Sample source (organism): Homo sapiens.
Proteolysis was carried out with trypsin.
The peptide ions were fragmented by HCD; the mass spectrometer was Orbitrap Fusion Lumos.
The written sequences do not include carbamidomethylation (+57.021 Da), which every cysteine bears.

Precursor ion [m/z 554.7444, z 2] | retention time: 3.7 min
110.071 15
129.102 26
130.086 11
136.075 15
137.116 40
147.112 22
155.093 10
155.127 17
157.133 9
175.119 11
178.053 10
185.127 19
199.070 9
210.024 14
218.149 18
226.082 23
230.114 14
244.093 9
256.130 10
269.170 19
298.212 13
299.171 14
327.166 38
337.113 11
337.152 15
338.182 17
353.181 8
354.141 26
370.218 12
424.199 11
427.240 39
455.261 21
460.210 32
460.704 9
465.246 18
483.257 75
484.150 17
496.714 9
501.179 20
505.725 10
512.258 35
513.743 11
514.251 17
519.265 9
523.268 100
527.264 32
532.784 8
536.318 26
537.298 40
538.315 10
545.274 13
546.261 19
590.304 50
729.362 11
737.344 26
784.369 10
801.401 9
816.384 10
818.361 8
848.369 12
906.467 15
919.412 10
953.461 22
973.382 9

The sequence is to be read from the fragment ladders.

Precursor m/z = 554.7444, charge = 2+, neutral mass = 1107.474 Da.

y series, C-terminal residue first, counted from water plus a proton (19.018):
y1 155.127: +136.109 = K(+8.01)
y2 269.170: +114.043 = N
y3 370.218: +101.048 = T
y4 427.240: +57.022 = G
y5 590.304: +163.064 = Y
y6 737.344: +147.040 = M(+15.99)
End of the y ladder to MH+: 371.14 = a stretch of undetermined residues

The steps fix {371.14}M(ox)YGTNK(+8), where a mass stands for residues that they leave open.

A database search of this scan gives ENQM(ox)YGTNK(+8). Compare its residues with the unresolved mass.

371.14 Da is ENQ, whose residues add up to 371.144.
The whole peptide comes to 1107.475 Da, against 1107.474 measured.

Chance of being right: 99%
Marked peaks:
imm(Y): 136.075
y1-18: 137.116
y1: 155.127
b2-18: 226.082
b2: 244.093
y2: 269.170
b3-18: 354.141
y3: 370.218
y7-18^2: 424.199
y4: 427.240
b4-18: 501.179
y5: 590.304
y6: 737.344
y7-64: 801.401
y7-17: 848.369